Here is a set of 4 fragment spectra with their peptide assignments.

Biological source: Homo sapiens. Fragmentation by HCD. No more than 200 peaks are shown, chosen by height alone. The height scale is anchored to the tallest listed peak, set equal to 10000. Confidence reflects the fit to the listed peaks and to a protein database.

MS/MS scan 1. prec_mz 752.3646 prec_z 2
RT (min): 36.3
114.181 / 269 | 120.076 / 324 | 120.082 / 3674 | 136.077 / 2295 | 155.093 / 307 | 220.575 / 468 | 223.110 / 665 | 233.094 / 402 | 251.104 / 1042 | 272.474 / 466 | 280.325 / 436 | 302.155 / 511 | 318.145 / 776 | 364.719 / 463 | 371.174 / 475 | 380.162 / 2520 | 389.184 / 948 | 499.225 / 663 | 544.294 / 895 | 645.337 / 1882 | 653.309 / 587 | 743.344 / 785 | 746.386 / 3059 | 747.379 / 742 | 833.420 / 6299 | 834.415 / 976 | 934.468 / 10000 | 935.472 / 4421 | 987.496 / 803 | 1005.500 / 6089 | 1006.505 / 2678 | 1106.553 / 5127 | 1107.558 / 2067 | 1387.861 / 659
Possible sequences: {"YSFTATSTTSQGPR": "secure, 99%"}
Matched peaks: F immonium = 120.082, Y immonium = 136.077, a2 = 223.110, b2-H2O = 233.094, b2 = 251.104, b3-H2O = 380.162, b4 = 499.225, y5 = 544.294, y6 = 645.337, y7 = 746.386, y8 = 833.420, y9 = 934.468, y9 13C = 935.472, y10-H2O = 987.496, y10 = 1005.500, y10 13C = 1006.505, y11 = 1106.553, y11 13C = 1107.558

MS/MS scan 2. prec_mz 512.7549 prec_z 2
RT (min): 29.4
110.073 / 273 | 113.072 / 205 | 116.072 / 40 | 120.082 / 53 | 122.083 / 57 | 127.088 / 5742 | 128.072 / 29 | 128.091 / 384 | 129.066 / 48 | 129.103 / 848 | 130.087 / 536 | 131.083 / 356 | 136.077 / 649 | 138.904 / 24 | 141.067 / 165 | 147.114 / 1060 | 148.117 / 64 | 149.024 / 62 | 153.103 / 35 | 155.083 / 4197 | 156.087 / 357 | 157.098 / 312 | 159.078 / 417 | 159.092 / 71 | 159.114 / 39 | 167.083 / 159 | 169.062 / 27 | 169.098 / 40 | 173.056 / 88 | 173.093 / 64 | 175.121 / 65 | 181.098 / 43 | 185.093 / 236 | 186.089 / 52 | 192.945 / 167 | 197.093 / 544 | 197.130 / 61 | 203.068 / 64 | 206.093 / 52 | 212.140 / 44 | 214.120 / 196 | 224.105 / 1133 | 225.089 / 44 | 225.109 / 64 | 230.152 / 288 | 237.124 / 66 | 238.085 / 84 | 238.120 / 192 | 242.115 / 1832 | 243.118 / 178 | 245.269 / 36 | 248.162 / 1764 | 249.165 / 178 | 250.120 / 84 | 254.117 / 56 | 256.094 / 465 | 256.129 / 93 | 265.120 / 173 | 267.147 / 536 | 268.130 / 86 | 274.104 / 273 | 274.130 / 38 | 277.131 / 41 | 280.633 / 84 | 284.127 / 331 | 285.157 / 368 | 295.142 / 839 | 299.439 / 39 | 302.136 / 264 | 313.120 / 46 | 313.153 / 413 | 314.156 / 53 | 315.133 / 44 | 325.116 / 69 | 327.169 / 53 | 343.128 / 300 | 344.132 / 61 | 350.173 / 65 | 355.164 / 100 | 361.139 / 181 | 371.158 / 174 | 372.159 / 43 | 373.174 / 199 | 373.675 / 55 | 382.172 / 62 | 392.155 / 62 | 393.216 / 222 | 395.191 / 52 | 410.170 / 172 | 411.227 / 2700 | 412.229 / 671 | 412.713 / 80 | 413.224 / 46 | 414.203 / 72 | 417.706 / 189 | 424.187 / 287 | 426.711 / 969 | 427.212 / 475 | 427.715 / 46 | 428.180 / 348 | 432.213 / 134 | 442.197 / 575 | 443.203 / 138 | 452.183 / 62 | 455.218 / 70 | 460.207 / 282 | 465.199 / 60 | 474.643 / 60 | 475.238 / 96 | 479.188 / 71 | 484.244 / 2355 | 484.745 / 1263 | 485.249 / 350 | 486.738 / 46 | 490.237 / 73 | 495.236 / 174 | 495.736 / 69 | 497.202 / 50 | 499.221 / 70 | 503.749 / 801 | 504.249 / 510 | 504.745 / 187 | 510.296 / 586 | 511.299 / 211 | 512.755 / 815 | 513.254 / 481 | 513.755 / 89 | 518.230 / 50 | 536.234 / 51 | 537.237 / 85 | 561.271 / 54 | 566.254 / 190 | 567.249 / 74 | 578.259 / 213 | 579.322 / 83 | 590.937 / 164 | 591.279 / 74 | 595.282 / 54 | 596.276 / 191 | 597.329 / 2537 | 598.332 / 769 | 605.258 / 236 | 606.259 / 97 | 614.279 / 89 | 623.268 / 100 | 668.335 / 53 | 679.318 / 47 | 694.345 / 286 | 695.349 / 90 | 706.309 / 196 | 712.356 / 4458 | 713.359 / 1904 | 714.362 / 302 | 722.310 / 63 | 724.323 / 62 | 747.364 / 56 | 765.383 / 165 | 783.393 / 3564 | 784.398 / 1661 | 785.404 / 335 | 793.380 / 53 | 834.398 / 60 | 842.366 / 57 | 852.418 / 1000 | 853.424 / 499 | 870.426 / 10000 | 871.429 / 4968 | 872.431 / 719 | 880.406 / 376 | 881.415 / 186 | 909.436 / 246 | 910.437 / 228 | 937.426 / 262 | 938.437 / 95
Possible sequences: {"GPSADSVYTK": "secure, 99%"}
Matched peaks: a2 = 127.088, a2 13C = 128.091, y1-H2O = 129.103, y1-NH3 = 130.087, internal-SA-CO = 131.083, Y immonium = 136.077, internal-SA-H2O = 141.067, y1 = 147.114, y1 13C = 148.117, b2 = 155.083, b2 13C = 156.087, internal-PS-CO = 157.098, internal-SA = 159.078, internal-PS-H2O = 167.083, internal-PS = 185.093, internal-DS = 203.068, a3 = 214.120, b3-H2O = 224.105, b3-H2O 13C = 225.109, y2-H2O = 230.152, internal-YT-CO = 237.124, internal-PSA-H2O = 238.120, b3 = 242.115, b3 13C = 243.118, y2 = 248.162, y2 13C = 249.165, internal-SAD-H2O = 256.094, internal-PSA = 256.129, internal-YT = 265.120, internal-SAD = 274.104, internal-DSV-H2O = 284.127, a4 = 285.157, b4-H2O = 295.142, internal-DSV = 302.136, b4 = 313.153, b4 13C = 314.156, internal-SVY = 350.173, internal-SADS = 361.139, internal-PSAD = 371.158, internal-PSAD 13C = 372.159, internal-ADSV = 373.174, y3-H2O = 393.216, b5-H2O = 410.170, y3 = 411.227, y3 13C = 412.229, y8-H2O++ = 426.711, y8-H2O++ 13C = 427.212, y8-H2O++ 13C2 = 427.715, b5 = 428.180, internal-DSVY = 465.199, y9-H2O++ = 475.238, y9++ = 484.244, y9++ 13C = 484.745, y9++ 13C2 = 485.249, b6-H2O = 497.202, precursor-H2O++ = 503.749, precursor-H2O++ 13C = 504.249, y4 = 510.296, y4 13C = 511.299, precursor++ = 512.755, precursor++ 13C = 513.254, precursor++ 13C2 = 513.755, y5-H2O = 579.322, b7-H2O = 596.276, y5 = 597.329, y5 13C = 598.332, b7 = 614.279, y6-H2O = 694.345, y6-H2O 13C = 695.349, y6 = 712.356, y6 13C = 713.359, y6 13C2 = 714.362, y7-H2O = 765.383, y7 = 783.393, y7 13C = 784.398, y7 13C2 = 785.404, y8-H2O = 852.418, y8-H2O 13C = 853.424, y8 = 870.426, y8 13C = 871.429, y8 13C2 = 872.431

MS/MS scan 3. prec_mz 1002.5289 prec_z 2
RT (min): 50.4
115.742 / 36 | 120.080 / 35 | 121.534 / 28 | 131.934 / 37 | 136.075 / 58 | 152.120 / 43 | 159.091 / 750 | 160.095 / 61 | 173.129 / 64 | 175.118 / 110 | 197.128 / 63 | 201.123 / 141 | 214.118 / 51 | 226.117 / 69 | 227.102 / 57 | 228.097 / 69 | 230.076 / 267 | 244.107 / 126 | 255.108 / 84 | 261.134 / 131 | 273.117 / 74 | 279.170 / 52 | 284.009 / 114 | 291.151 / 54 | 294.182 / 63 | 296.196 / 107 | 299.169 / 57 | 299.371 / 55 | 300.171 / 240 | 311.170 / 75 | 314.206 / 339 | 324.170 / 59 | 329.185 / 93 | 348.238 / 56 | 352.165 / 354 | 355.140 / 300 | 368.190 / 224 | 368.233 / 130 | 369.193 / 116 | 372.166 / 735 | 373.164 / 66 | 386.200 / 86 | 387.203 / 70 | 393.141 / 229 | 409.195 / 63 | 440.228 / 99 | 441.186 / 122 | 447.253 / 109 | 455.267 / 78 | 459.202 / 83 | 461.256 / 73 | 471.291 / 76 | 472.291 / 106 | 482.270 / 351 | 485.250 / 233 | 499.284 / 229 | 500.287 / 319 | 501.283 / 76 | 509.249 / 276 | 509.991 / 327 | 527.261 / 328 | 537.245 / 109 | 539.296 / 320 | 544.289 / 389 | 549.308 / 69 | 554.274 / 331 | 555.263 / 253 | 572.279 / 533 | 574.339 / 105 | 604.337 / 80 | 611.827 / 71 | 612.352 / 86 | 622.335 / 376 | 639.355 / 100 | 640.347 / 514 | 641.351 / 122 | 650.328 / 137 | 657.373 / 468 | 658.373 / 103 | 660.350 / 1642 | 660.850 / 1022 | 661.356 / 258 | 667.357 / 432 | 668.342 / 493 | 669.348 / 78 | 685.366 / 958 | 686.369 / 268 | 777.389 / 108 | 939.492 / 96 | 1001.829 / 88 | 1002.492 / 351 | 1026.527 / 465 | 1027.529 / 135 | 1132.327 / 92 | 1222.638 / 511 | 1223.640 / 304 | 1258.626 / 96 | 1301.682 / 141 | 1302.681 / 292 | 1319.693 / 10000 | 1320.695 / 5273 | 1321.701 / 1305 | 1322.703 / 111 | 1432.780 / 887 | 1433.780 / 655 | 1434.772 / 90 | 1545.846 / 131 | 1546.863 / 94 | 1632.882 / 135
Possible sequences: {"WGQSLLPPVSTSFTTGGLR": "probable, 90%"}
Matched peaks: F immonium = 120.080, W immonium = 159.091, W immonium 13C = 160.095, internal-SL-CO = 173.129, y1 = 175.118, internal-PV = 197.128, internal-SL = 201.123, b2 = 244.107, internal-GQS-H2O = 255.108, internal-GQS = 273.117, internal-PPV = 294.182, internal-SLL-H2O = 296.196, internal-SLL = 314.206, b3-NH3 = 355.140, b3 = 372.166, internal-GQSL = 386.200, b4-H2O = 441.186, b4 = 459.202, a5 = 544.289, b5-H2O = 554.274, b5 = 572.279, y6 = 604.337, y12++ = 611.827, a6 = 657.373, a6 13C = 658.373, y13++ = 660.350, y13++ 13C = 660.850, y13++ 13C2 = 661.356, b6-H2O = 667.357, b6-NH3 = 668.342, b6-NH3 13C = 669.348, b6 = 685.366, b6 13C = 686.369, y9 = 939.492, y10 = 1026.527, y10 13C = 1027.529, y12 = 1222.638, y12 13C = 1223.640, y13-H2O = 1301.682, y13 = 1319.693, y13 13C = 1320.695, y13 13C2 = 1321.701, y13 13C3 = 1322.703, y14 = 1432.780, y14 13C = 1433.780, y14 13C2 = 1434.772, y15 = 1545.846, y15 13C = 1546.863, y16 = 1632.882

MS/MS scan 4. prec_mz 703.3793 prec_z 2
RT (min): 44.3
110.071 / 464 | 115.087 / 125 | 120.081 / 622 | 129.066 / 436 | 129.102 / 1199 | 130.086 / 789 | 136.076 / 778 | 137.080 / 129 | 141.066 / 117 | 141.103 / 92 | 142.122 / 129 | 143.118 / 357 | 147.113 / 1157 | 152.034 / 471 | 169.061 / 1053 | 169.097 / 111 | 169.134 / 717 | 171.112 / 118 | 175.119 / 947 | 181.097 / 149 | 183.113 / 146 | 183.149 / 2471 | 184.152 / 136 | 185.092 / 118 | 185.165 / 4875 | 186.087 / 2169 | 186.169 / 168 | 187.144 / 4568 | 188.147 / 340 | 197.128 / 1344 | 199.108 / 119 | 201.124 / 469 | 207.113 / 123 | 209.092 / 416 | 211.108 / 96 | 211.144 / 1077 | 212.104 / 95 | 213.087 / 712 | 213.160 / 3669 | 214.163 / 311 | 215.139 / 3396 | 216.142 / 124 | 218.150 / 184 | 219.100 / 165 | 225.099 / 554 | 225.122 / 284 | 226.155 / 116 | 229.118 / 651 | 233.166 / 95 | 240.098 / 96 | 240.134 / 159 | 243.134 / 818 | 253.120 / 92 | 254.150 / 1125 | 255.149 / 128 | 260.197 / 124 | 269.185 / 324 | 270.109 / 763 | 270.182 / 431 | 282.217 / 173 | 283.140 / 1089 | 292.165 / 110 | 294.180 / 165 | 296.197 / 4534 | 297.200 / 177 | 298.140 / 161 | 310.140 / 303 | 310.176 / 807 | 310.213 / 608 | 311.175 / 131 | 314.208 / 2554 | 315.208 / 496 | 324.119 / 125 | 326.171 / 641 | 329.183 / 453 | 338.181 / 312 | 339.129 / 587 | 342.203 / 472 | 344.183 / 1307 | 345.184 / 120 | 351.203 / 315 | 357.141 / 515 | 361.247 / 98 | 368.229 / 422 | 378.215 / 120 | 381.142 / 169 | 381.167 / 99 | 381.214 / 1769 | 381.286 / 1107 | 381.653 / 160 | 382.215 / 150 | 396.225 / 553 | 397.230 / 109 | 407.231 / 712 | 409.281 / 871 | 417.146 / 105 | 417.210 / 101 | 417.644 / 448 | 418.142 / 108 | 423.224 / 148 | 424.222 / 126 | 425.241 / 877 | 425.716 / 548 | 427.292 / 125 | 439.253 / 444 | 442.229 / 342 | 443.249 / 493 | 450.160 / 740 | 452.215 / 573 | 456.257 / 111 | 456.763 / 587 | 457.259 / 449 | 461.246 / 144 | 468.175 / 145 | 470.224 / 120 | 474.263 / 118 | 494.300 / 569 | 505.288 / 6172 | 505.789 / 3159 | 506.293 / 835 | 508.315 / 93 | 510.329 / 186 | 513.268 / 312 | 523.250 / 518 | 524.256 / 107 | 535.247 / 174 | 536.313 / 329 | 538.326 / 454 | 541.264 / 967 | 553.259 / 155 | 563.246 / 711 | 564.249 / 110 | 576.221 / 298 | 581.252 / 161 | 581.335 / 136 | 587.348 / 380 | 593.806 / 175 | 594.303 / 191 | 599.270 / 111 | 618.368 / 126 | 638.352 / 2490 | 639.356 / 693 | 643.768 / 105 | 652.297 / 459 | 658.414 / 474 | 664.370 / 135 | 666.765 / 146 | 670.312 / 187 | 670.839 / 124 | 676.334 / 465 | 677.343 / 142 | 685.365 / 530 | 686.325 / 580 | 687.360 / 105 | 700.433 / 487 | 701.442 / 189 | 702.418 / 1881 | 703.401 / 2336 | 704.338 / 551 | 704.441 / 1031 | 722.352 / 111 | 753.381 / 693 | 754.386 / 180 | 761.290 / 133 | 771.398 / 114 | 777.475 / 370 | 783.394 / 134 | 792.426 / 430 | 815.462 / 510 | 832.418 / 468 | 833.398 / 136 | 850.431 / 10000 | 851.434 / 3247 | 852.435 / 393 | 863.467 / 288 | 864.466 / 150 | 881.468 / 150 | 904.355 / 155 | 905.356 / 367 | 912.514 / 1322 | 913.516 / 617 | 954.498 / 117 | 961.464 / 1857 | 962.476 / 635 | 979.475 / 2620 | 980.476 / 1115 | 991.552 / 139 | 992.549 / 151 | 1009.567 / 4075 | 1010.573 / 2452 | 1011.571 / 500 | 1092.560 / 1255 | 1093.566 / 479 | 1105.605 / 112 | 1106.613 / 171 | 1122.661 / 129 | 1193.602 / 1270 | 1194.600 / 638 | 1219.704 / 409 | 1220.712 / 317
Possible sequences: {"VLTIEPDGSIAYK": "secure, 99%"}
Matched peaks: y1-H2O = 129.102, y1-NH3 = 130.086, Y immonium = 136.076, Y immonium 13C = 137.080, y1 = 147.113, internal-SI-H2O = 183.113, internal-PD-CO = 185.092, a2 = 185.165, a2 13C = 186.169, internal-LT-CO = 187.144, internal-LT-CO 13C = 188.147, internal-LT-H2O = 197.128, internal-SI = 201.124, internal-PD = 213.087, b2 = 213.160, b2 13C = 214.163, internal-LT = 215.139, internal-LT 13C = 216.142, internal-IE-H2O = 225.122, internal-IE = 243.134, internal-PDG = 270.109, y2-H2O = 292.165, b3-H2O = 296.197, b3-H2O 13C = 297.200, y2 = 310.176, b3 = 314.208, b3 13C = 315.208, internal-TIE-H2O = 326.171, internal-GSIA = 329.183, internal-TIE = 344.183, internal-TIE 13C = 345.184, internal-PDGS = 357.141, y3 = 381.214, y3 13C = 382.215, b4-H2O = 409.281, y8-NH3++ = 417.210, y8++ = 425.716, b4 = 427.292, internal-PDGSI = 470.224, y4 = 494.300, b5-H2O = 538.326, internal-PDGSIA = 541.264, y5 = 581.335, y6 = 638.352, y6 13C = 639.356, y7 = 753.381, y7 13C = 754.386, y8-H2O = 832.418, y8-NH3 = 833.398, y8 = 850.431, y8 13C = 851.434, y8 13C2 = 852.435, y9-H2O = 961.464, y9-H2O 13C = 962.476, y9 = 979.475, y9 13C = 980.476, y10 = 1092.560, y10 13C = 1093.566, y11 = 1193.602, y11 13C = 1194.600